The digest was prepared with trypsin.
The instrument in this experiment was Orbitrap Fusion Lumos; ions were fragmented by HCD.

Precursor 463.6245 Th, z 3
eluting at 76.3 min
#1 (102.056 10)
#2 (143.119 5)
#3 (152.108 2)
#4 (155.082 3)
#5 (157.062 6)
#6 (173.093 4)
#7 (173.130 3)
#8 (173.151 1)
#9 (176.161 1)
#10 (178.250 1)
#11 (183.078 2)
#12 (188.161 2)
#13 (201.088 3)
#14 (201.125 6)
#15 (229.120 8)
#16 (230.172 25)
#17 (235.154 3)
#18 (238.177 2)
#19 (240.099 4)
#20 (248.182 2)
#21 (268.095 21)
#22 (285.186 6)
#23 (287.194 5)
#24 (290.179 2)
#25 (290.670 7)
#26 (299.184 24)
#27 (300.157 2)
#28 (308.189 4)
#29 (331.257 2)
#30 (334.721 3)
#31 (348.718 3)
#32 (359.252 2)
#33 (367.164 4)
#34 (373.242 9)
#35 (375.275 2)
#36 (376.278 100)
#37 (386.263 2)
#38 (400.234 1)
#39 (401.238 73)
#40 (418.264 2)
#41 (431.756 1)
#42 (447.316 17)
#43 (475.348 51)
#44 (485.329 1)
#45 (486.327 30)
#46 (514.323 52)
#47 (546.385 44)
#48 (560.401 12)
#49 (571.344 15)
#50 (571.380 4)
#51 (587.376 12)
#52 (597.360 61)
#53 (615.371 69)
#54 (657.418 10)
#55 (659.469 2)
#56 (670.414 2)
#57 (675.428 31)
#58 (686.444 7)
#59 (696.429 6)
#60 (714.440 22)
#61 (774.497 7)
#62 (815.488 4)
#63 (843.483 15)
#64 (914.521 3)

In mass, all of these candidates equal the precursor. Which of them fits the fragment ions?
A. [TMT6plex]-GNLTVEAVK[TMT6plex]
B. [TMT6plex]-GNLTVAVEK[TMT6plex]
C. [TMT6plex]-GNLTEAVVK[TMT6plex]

A fits best.

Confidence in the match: very strong, 99%
Peaks accounted for:
mz,ion
102.056,Imm-E
173.093,internal-EA-CO
173.130,internal-TV-CO
183.078,internal-EA-H2O
201.088,internal-EA
201.125,internal-TV
229.120,internal-VE
230.172,tag ion
238.177,y2++
287.194,b1
300.157,internal-VEA
359.252,y1-NH3
373.242,a2
376.278,y1
401.238,b2
475.348,y2
486.327,a3
514.323,b3
546.385,y3
587.376,a4
597.360,b4-H2O
615.371,b4
657.418,y4-H2O
675.428,y4
686.444,a5
696.429,b5-H2O
714.440,b5
774.497,y5
815.488,a6
843.483,b6
914.521,b7